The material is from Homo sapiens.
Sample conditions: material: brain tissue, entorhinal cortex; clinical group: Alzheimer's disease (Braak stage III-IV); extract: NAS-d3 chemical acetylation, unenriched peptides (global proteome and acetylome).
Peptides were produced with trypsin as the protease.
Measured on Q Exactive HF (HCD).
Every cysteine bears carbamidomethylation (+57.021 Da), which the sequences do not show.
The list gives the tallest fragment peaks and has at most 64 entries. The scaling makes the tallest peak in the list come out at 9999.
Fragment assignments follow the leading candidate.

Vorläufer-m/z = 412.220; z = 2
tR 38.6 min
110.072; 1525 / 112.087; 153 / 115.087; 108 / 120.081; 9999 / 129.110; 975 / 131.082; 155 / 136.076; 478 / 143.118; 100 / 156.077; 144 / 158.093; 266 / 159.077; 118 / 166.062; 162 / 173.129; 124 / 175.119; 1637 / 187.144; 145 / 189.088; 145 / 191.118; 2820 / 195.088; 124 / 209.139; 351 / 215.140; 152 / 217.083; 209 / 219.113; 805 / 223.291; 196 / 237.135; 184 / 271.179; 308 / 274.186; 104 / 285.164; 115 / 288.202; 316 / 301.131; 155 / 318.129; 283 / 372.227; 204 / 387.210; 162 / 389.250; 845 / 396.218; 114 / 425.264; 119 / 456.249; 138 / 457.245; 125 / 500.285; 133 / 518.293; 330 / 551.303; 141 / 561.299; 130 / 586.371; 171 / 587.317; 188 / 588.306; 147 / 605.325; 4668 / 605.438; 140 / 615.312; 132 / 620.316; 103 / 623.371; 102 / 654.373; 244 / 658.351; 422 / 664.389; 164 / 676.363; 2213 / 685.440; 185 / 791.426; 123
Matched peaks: 112.087 immonium R-NH3, 120.081 immonium F, 131.082 internal-AS-CO, 158.093 y1-NH3, 159.077 internal-AS, 175.119 y1, 187.144 internal-TI-CO, 189.088 internal-SE-CO, 191.118 a2, 215.140 internal-TI, 217.083 internal-SE, 219.113 b2, 271.179 y2-NH3, 288.202 y2, 318.129 internal-SET, 372.227 y3-NH3, 389.250 y3, 500.285 y4-H2O, 518.293 y4, 587.317 y5-H2O, 605.325 y5, 658.351 y6-H2O, 676.363 y6
Assignment: FASETIR (prob. 99%)
Modifications: none
Elemental formula: C36H58N10O12
Monoisotopic mass: 822.4236 Da
Bonds covered: 6 of 6
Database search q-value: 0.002
Source protein: Spectrin alpha chain, non-erythrocytic 1 (SPTAN1, Q13813)
Position in protein: 115-121
Species: Homo sapiens
Measured neutral mass: 822.425 Da